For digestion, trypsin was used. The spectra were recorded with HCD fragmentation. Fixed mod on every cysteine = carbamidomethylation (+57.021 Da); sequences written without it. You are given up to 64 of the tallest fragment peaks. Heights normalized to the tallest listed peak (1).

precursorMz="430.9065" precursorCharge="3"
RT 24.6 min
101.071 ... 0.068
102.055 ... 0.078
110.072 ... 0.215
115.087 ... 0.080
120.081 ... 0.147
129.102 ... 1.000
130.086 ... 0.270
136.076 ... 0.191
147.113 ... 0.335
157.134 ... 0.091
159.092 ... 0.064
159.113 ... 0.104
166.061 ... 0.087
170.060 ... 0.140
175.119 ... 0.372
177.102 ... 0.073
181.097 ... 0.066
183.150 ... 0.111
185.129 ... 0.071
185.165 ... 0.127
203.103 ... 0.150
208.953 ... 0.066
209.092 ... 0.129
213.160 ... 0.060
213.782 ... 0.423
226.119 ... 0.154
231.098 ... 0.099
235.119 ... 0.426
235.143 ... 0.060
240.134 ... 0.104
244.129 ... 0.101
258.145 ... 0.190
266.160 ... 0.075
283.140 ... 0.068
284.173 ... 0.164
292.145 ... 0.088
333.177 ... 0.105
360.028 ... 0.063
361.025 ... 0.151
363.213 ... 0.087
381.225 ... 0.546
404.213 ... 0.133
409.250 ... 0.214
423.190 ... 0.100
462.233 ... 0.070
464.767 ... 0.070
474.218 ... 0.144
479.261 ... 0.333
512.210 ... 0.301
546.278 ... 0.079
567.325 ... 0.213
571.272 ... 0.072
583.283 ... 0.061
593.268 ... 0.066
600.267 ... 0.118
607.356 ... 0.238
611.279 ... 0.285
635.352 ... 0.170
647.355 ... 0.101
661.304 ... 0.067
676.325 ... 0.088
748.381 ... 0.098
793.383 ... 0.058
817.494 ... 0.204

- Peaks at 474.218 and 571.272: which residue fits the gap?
  Gap 97.054: proline (P), residue mass 97.053.

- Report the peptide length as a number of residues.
  11 residues in total.

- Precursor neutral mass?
  With 1.00728 as the proton mass, (m/z − 1.00728) × 3 = 1289.698 Da.

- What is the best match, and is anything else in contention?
  #1 DKTEPIKGFQK, 99%

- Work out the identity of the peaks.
  101.071: Q immonium, 102.055: E immonium, 120.081: F immonium, 129.102: y1-H2O, 130.086: y1-NH3, 147.113: y1, 226.119: b2-H2O, 240.134: y4++, 244.129: b2, 258.145: y2-NH3, 409.250: y7++, 462.233: y4-NH3, 464.767: y8-H2O++, 474.218: b4, 479.261: y4, 571.272: b5, 607.356: y5, 817.494: y7
Looks chimeric with: TSHGEVISVPHK [z=3] - 284.173: y2, 381.225: y3, 512.210: b5, 567.325: y5, 611.279: b6